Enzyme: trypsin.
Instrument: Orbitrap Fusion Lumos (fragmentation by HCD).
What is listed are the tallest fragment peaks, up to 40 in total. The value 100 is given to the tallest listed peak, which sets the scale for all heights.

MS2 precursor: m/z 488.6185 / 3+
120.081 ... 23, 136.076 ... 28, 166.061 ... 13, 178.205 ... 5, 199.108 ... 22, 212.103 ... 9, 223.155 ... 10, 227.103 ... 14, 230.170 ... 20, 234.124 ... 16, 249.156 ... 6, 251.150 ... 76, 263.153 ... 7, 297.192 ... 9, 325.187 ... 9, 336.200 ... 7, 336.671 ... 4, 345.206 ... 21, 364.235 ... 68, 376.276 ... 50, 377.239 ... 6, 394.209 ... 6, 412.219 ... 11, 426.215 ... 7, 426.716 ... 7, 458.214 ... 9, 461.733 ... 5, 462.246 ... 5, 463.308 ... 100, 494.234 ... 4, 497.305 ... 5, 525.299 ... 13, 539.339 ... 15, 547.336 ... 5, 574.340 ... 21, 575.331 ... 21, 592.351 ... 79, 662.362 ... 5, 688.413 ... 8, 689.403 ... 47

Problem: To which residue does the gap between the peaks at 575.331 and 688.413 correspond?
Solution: With a residue mass of 113.084, leucine or isoleucine (L/I) matches the gap of 113.082.

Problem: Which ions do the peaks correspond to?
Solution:
199.108	internal PE-CO
212.103	internal PGG
223.155	a2
227.103	internal PE
230.170	intact tag
251.150	b2
325.187	internal IPGG
336.200	y4-H2O^2
345.206	y4^2
364.235	b3
376.276	y1
412.219	internal PGGLS
463.308	y2
547.336	a6
574.340	y3-H2O
575.331	b6
592.351	y3
688.413	b7
689.403	y4

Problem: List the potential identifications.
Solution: IHIPGGLSPESK[+229.1629]
Confidence: confident
Close rivals: nothing close

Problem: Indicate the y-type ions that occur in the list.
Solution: y1, y2, y3 and y4.

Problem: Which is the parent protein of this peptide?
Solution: Selenocysteine-specific elongation factor (Eefsec, Q9JHW4), residues 517 to 528.

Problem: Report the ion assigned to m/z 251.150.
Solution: m/z 251.150 is b2: the first 2 residues (IH), charge 1+.